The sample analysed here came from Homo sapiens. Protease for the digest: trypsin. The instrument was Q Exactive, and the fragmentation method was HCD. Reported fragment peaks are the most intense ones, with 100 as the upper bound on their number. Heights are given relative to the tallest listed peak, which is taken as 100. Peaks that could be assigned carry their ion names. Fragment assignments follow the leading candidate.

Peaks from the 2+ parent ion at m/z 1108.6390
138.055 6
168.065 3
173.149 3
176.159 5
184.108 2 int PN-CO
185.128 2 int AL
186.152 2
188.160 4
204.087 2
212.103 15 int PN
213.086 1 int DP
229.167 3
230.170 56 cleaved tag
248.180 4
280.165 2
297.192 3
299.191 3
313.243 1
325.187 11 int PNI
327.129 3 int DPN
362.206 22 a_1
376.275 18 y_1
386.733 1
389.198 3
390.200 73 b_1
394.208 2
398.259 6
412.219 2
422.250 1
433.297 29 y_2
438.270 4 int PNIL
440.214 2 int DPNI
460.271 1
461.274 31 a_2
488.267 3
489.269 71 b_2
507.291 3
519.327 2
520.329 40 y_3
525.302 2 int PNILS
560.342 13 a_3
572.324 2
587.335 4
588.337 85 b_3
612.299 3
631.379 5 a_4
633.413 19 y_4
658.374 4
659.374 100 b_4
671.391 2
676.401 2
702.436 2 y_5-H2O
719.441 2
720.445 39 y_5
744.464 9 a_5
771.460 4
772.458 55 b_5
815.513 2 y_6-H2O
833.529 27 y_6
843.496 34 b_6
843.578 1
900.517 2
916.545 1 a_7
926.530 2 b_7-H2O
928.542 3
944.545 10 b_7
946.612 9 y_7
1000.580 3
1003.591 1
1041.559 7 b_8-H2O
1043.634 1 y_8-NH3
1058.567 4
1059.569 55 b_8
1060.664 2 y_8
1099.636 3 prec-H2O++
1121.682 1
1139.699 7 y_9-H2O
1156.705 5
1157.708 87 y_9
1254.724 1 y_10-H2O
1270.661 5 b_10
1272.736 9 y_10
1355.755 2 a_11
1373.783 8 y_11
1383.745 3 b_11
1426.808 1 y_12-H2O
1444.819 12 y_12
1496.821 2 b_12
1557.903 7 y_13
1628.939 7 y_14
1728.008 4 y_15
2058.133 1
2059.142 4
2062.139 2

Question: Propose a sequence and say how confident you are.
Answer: (tmt)-C(cam)VVALATDPNILSLSGK(tmt) (firm, 99%)

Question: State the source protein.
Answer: Dehydrogenase/reductase SDR family member 1 (DHRS1, Q96LJ7), residues 235 to 251.

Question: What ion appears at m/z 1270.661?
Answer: You are looking at b_10 at m/z 1270.661, which corresponds to the first 10 residues (CVVALATDPN), charge 1+.

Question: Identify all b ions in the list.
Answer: b1, b2, b3, b4, b5, b6, b7, b8, b10, b11 and b12.